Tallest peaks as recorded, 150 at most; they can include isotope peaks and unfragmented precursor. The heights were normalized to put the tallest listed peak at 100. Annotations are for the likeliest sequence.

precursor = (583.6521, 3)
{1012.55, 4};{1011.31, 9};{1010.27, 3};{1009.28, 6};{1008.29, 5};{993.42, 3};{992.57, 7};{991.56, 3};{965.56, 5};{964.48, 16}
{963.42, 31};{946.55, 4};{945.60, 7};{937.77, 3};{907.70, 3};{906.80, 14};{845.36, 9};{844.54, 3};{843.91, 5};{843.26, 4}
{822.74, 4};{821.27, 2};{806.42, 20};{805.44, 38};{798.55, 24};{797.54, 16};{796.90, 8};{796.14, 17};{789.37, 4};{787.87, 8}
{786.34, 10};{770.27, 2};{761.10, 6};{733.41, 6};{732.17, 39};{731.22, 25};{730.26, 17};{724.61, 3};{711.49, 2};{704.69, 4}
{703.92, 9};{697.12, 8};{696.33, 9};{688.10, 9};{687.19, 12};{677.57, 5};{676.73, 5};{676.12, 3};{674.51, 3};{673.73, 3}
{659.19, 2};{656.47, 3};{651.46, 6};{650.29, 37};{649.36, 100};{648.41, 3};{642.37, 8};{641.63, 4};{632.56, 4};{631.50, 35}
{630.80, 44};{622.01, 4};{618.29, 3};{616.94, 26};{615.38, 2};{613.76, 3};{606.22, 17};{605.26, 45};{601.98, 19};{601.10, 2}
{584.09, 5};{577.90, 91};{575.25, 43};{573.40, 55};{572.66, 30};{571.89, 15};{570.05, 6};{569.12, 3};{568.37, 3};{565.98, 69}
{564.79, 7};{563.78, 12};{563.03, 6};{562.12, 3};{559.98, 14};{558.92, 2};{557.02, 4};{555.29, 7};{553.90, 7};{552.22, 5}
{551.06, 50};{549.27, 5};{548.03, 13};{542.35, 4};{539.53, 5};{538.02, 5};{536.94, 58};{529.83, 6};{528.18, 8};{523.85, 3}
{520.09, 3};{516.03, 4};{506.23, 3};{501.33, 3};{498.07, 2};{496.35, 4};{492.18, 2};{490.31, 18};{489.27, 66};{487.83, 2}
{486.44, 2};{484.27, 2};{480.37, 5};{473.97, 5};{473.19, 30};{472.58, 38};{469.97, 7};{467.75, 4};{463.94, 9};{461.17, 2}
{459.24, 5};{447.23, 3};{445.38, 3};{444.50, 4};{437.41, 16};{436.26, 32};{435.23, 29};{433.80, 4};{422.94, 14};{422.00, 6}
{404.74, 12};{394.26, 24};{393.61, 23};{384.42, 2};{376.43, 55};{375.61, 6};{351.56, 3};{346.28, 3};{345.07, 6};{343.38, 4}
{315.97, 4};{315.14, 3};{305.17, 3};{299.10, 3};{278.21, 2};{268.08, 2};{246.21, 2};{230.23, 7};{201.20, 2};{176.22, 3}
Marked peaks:
  489.27 y(2)
  649.36 y(3)
  786.34 y(4)
  472.58 y(6)(2+)
  572.66 y(8)(2+)
  703.92 y(10)(2+)
  605.26 b(3)
  805.44 b(5)
  963.42 b(7)
  551.06 b(8)(2+)
  687.19 b(10)(2+)
  563.78 y(8)-H2O(2+)
  630.80 b(9)(2+) or y(9)(2+)
  577.90 precursor-H2O(3+)
  606.22 b(3) M+1
  650.29 y(3) M+1
  806.42 b(5) M+1
  964.48 b(7) M+1
Rank 1: [+229.1629]-IFDAETGHC[+57.0215]LK[+229.1629]
Confidence: very high
PTMs: a TMT 6/10/11-plex tag on the N-terminus, carbamidomethylation on C9 and a TMT 6/10/11-plex tag on K11
Chemical formula: C72[13C]8H127N17[15N]2O22S
Protein: COMPASS component SWD3 (SWD3, P38123)
Position in protein: 165-175
Measured neutral mass: 1747.934 Da
Order taken from the database: F2-D3, A4-E5, T6-G7

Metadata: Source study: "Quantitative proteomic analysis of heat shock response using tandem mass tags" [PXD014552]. The sample material stems from Saccharomyces cerevisiae. Recorded for this sample: run type: fraction series; method: TMT 2-plex, multinotch SPS-MS3, Orbitrap Fusion; fraction: super-fraction 6. Expect fragment mass errors of up to 0.5 m/z.